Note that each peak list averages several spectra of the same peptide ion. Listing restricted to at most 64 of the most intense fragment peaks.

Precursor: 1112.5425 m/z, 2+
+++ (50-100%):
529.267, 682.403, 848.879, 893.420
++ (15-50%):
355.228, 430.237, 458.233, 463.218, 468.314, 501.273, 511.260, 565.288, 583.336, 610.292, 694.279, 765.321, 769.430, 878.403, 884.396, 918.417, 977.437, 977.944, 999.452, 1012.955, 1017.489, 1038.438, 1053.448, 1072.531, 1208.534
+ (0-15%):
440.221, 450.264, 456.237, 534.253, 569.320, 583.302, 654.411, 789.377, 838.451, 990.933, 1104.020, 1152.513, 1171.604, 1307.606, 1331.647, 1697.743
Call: LIQIDVSSDTVC[Carbamidomethyl]PWC[Carbamidomethyl]FVGK [99%]
Molecular formula: C99H154N24O30S2
Calculated mass: 2223.0704 Da
Backbone bonds with an ion: 11 of 18
Labelled peaks: [(355.228, "b3"), (450.264, "y4"), (456.237, "internal QIDV"), (468.314, "b4"), (583.336, "b5"), (610.292, "y5"), (654.411, "a6"), (682.403, "b6"), (769.430, "b7"), (838.451, "b8-H2O"), (893.420, "y7"), (990.933, "y17-NH3 2+"), (999.452, "y17 2+"), (1053.448, "y8"), (1072.531, "b10"), (1104.020, "parent-NH3 2+"), (1152.513, "y9"), (1171.604, "b11")]

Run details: The sample comes from Zea mays. Which fragmentation method? CID.